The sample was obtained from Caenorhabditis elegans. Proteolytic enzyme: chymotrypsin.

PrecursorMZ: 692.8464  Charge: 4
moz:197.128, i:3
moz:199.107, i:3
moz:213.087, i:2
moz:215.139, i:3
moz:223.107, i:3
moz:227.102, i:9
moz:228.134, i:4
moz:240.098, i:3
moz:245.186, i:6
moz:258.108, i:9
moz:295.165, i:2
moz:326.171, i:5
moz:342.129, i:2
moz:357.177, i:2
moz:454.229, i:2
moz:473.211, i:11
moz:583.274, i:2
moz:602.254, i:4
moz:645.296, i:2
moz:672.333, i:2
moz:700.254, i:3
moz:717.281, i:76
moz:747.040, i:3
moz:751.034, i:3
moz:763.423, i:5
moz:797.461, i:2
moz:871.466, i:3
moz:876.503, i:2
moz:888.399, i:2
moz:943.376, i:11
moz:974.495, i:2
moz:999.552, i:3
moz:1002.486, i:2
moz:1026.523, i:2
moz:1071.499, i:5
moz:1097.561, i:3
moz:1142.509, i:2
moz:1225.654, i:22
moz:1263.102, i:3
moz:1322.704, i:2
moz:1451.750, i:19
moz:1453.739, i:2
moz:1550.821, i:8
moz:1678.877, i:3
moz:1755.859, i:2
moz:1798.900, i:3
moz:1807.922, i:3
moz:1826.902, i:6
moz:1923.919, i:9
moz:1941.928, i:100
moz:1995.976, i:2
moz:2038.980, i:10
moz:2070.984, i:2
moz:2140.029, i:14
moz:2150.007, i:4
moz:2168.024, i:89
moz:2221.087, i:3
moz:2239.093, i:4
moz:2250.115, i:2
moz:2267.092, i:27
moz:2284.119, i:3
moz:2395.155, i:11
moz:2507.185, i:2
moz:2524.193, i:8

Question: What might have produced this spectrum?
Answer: RSNDEDPEKAKERSLADPEVQEIL (very strong)

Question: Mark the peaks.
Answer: 245.186 = y2, 473.211 = b4, 602.254 = b5, 717.281 = b6, 943.376 = b8, 1142.509 = b10, 1755.859 = b15, 1826.902 = b16, 1941.928 = b17, 2038.980 = b18, 2168.024 = b19, 2267.092 = b20, 2395.155 = b21, 2524.193 = b22, 700.254 = b6-NH3, 1923.919 = b17-H2O, 2150.007 = b19-H2O, 2507.185 = b22-NH3, 1798.900 = a16, 2140.029 = a19, 2239.093 = a20, 199.107 = int(PE-CO), 213.087 = int(DP), 227.102 = int(PE), 228.134 = int(VQ), 240.098 = int(QE-H2O), 258.108 = int(QE), 326.171 = int(PEV), 342.129 = int(EDP), 357.177 = int(EVQ), 454.229 = int(PEVQ), 583.274 = int(PEVQE)

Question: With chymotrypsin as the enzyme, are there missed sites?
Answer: Total missed: 1 (after L15).